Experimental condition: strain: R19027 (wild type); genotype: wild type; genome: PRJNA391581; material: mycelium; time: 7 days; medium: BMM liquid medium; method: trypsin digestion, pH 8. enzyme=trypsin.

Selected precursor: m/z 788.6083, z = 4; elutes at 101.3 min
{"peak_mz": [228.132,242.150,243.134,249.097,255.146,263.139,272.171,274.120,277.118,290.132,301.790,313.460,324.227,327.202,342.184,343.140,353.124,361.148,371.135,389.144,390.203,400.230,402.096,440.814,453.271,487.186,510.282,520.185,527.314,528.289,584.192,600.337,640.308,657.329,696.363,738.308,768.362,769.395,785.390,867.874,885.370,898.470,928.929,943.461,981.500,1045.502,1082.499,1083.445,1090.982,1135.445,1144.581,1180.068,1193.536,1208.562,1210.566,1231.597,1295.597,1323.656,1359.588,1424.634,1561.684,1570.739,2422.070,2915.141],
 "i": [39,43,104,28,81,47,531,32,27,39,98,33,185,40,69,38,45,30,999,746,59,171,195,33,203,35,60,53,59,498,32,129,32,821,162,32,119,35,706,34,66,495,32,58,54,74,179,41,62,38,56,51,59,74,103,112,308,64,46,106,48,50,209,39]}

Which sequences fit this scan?
DSWMPIIEFLDDQHESYM[Oxidation]LQEQQPR
Posterior probability: 99%

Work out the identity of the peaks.
371.135 = b3-H2O, 657.329 = y5, 389.144 = b3, 785.390 = y6, 272.171 = y2, 528.289 = y4, 898.470 = y7, 1295.597 = y10, 2422.070 = y19, 453.271 = int. PIIE, 324.227 = int. PII, 400.230 = y3, 600.337 = int. PIIEF, 768.362 = y6-NH3, 1231.597 = y10-CH4SO, 1424.634 = y11, 243.134 = int. IE, 255.146 = y2-NH3, 1045.502 = y8, 1208.562 = y9, 342.184 = int. MPI, 390.203 = int. IEF, 520.185 = b4, 1561.684 = y12, 242.150 = int. LQ, 640.308 = y5-NH3, 274.120 = int. SW, 361.148 = a3, 277.118 = int. EF

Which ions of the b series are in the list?
b3 and b4.